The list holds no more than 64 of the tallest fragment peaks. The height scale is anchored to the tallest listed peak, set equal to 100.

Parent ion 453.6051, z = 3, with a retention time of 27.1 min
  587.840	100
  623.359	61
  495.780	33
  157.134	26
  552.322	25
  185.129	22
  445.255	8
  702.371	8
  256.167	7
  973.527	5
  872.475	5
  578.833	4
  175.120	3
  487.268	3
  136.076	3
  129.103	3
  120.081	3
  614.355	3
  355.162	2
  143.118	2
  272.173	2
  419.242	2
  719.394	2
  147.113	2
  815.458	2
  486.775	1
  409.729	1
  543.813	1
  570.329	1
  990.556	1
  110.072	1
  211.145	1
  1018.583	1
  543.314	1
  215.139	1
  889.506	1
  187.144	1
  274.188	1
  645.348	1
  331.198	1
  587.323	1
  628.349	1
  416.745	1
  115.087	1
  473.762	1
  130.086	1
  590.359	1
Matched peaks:
immonium F 120.081
a2+ 157.134
y1+ 175.120
b2+ 185.129
int(LT-CO) 187.144
int(LT) 215.139
b3+ 256.167
y2+ 272.173
y7++ 416.745
y3+ 419.242
y8++ 445.255
y9-H2O++ 486.775
y9-NH3++ 487.268
y9++ 495.780
y10-H2O++ 543.314
y10-NH3++ 543.813
y10++ 552.322
y11-H2O++ 578.833
y11++ 587.840
y12-H2O++ 614.355
y12++ 623.359
y5-NH3+ 645.348
y6-NH3+ 702.371
y6+ 719.394
y7-NH3+ 815.458
y8-NH3+ 872.475
y8+ 889.506
y9-NH3+ 973.527
y9+ 990.556
First choice: LAALTGLGSRFPR [high]
Monoisotopic mass: 1357.7830 Da; Precursor mass error: +7.7 ppm; Explained intensity: 92%; Backbone bonds with an ion: 10 of 12; Protein match: Glycosyl transferase, group 2 family protein (DVU_2059, Q72AD8); Protein positions: 143-155; Stretches of unproven order: G8-R10

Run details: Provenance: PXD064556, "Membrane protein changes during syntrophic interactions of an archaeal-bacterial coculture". The study's record names Nitratidesulfovibrio vulgaris str. Hildenborough and Methanococcus maripaludis S2. Stationary-phase cells pelleted, washed, sonicated in Tris; 100 µg protein reduced, alkylated and trypsin-digested by protein aggregation capture; peptides analysed by EASY nanoLC1000 with Orbitrap Exploris 480 MS/MS, label-free. Proteolysis: trypsin. Precursors were fragmented using HCD; instrument: Orbitrap Exploris 480.